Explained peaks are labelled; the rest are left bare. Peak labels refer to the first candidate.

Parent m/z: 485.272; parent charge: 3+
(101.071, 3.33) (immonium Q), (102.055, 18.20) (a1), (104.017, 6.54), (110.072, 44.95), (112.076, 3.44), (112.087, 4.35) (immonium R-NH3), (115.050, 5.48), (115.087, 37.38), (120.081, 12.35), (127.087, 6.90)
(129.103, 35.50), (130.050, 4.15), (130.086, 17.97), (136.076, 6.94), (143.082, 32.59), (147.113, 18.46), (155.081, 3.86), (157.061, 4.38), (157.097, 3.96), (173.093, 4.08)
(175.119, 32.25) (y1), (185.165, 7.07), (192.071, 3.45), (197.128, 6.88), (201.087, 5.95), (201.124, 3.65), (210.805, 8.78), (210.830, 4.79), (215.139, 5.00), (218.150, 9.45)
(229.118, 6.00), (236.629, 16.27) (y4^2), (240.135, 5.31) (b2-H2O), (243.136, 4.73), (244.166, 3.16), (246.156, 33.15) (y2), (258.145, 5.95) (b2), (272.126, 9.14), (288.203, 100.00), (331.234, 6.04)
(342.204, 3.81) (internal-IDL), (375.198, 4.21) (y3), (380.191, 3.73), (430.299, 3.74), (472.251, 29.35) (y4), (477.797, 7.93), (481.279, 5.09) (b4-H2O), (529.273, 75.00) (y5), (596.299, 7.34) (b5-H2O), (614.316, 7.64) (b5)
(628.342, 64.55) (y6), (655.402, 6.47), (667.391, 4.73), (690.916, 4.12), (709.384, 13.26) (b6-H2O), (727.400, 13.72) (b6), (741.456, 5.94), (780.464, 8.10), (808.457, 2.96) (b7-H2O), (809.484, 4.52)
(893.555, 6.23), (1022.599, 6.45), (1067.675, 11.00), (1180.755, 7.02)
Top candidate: EKQIDLVVGPEAR 99%
Chemical formula: C63H108N18O21
Explained intensity: 40%
Bonds covered: 9 of 12
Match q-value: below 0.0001
Precursor neutral mass: 1452.794 Da
Stretches of unproven order: E1-K2, Q3-D5

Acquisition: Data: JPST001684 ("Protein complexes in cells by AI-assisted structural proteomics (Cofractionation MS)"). Taxonomy: Bacillus subtilis subsp. subtilis str. 168. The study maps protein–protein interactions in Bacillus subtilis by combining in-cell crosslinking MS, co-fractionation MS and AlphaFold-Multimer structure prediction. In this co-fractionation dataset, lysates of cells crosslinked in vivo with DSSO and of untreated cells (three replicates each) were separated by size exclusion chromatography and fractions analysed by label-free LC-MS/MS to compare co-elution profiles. Recorded for this sample: strain: 168. Protease: trypsin. Which instrument? Q Exactive.